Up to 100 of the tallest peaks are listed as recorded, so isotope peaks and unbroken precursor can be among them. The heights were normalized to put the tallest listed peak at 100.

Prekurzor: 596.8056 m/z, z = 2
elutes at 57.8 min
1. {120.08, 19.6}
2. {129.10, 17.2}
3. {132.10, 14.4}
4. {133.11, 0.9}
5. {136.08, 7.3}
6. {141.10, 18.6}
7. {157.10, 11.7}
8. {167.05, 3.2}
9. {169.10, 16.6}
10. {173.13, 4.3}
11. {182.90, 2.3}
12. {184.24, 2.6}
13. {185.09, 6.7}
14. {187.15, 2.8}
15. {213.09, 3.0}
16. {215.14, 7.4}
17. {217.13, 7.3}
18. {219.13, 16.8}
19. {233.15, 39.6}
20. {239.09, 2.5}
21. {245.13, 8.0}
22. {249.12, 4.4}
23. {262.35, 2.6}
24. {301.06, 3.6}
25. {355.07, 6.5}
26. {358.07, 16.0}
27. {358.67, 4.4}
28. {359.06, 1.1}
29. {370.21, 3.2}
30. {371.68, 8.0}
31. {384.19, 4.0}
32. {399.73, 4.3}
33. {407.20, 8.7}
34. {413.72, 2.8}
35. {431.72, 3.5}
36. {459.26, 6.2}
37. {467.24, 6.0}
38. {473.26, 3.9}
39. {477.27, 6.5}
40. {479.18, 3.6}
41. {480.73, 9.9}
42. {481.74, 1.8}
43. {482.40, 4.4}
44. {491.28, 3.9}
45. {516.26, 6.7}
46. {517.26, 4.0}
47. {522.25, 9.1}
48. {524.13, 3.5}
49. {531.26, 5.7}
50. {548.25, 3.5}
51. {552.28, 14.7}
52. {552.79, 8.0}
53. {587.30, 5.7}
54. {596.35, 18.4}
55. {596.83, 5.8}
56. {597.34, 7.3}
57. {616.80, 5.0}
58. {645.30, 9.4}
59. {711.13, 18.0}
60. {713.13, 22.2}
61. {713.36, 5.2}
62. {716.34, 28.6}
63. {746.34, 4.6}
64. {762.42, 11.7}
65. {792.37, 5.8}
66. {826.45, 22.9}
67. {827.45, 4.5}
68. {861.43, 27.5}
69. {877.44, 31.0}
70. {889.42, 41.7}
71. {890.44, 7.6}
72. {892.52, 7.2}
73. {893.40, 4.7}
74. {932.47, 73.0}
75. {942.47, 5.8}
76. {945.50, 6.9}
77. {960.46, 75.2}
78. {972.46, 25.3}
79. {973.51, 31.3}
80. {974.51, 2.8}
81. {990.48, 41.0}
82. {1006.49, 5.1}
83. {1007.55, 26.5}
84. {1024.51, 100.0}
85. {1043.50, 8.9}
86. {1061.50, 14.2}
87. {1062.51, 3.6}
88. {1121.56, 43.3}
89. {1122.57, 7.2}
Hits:
* APFDREPFTL, firm, 99%
Mods: none
Formula: C56H81N13O16
Precursor error: +3.5 ppm
Intensity explained: 54%
Bond coverage: 8 of 9
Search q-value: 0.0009
Peaks accounted for:
  132.10 y1
  233.15 y2
  477.27 y4
  762.42 y6
  877.44 y7
  1024.51 y8
  1121.56 y9
  169.10 b2
  716.34 b6
  358.67 b6^2+
  407.20 b7^2+
  960.46 b8
  480.73 b8^2+
  1061.50 b9
  531.26 b9^2+
  215.14 y2-H2O
  459.26 y4-H2O
  1006.49 y8-H2O
  552.28 y9-H2O^2+
  1043.50 b9-H2O
  522.25 b9-H2O^2+
  141.10 a2
  932.47 a8
  217.13 internal PF-CO
  245.13 internal PF
  249.12 internal FT
  516.26 internal PFDR
  645.30 internal PFDRE
  120.08 Imm-F
  133.11 y1 M+1
  517.26 internal PFDR M+1
  1062.51 b9 M+1
  1122.57 y9 M+1
Looks chimeric with: SPDGSRLLFTV, 2+, precursor 596.32. Ions: b2 185.09, y2 219.13, b7 713.36, b8 826.45, y8 892.52, b9 973.51, y9 1007.55

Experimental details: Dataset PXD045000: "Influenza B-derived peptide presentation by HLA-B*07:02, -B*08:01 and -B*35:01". The sample was taken from Homo sapiens. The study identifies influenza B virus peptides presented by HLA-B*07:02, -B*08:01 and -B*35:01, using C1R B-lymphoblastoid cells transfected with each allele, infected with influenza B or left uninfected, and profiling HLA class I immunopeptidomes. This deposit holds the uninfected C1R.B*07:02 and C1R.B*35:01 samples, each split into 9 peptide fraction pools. Recorded for this sample: strain: C1R.B*07:02; material: B-lymphoblastoid cells; genotype: transfected with HLA-B*07:02; treatment: uninfected; extract: HLA class I peptides immunopurified with W6/32 antibody; fraction: pool 6. The peptides under study were measured in the absence of a protease digestion step. Instrument used: Q Exactive.